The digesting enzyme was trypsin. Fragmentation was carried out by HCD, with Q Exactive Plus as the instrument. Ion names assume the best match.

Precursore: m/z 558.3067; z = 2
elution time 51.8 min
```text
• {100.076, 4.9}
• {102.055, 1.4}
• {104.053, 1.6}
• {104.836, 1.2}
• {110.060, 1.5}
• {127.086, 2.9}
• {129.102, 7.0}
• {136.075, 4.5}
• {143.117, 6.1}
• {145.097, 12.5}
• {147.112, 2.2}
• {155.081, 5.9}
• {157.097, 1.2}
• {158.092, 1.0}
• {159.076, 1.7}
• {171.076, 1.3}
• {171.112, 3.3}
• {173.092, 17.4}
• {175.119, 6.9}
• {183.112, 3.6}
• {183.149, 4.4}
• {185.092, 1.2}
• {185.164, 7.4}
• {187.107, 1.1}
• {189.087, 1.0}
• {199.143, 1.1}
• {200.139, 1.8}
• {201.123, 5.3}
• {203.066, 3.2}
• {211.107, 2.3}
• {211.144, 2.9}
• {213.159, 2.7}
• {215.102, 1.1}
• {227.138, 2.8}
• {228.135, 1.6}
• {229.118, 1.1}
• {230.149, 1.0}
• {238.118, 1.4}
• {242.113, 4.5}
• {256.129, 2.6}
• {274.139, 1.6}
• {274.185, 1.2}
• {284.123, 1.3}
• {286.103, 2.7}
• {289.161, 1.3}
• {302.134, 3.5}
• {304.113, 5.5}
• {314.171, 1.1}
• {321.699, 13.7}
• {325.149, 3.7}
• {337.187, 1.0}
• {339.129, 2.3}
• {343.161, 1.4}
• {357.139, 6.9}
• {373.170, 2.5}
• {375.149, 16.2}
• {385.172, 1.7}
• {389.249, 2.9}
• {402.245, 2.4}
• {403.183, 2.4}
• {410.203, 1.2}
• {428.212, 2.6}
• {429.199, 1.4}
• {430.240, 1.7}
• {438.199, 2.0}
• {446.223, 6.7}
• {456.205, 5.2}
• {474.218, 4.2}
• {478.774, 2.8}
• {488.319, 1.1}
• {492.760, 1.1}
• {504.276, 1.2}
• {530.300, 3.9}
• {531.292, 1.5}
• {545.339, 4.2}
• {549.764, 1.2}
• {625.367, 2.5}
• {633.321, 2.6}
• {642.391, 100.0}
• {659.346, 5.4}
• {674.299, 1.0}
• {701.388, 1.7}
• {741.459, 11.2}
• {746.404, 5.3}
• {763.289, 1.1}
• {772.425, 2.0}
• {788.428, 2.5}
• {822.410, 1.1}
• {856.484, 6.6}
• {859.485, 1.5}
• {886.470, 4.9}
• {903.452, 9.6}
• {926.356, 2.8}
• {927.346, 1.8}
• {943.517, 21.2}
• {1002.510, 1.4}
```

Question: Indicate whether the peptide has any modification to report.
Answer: No modifications to list.

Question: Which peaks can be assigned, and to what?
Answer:
y1 +R 175.119
y3 +TL 389.249
y4 +V 488.319
y5 +G 545.339
y6 +P 642.391
y6++ 321.699
y7 +V 741.459
y8 +D 856.484
y9 +S 943.517
b2 +AT 173.092
b4 +SD 375.149
b5 +V 474.218
y1-NH3 158.092
y6-NH3 625.367
b2-H2O 155.081
b3-H2O 242.113
b4-H2O 357.139
b5-H2O 456.205
a2 145.097
a5 446.223
int. GV-CO 129.102
int. GV 157.097
int. TS-H2O 171.076
int. VT-H2O 183.112
int. DV-CO 187.107
int. TS 189.087
int. VT 201.123
int. SD 203.066
int. DV 215.102
int. SDV-H2O 284.123
int. TSD-H2O 286.103
int. SDV 302.134
int. TSD 304.113
int. TSDV 403.183

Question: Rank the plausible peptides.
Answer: ATSDVPGVTLR
Estimated probability: 99%

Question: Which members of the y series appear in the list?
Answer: y1, y3, y4, y5, y6, y7, y8 and y9.